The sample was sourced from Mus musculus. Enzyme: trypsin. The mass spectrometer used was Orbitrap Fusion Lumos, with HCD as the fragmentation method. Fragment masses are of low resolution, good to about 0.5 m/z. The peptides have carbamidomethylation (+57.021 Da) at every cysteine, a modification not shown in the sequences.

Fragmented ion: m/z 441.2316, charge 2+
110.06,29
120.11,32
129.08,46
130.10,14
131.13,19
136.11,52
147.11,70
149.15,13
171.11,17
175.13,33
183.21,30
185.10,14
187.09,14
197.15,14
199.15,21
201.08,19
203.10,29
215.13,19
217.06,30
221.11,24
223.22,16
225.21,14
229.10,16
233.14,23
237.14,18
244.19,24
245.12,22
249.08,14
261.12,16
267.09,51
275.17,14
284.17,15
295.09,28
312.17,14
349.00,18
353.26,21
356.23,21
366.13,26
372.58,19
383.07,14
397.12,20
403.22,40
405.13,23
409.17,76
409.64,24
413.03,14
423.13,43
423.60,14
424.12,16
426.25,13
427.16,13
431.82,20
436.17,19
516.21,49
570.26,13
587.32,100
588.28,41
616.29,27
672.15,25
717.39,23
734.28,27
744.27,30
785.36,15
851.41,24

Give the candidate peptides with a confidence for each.
M[Oxidation]FAILDR
ID confidence: very strong, 98%
Runners-up: nothing close

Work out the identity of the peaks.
[(120.11, "imm. F"), (175.13, "y1"), (267.09, "a2"), (295.09, "b2"), (366.13, "b3"), (403.22, "y3"), (516.21, "y4"), (570.26, "y5-NH3"), (587.32, "y5"), (588.28, "y5 13C"), (717.39, "y6-NH3"), (734.28, "y6")]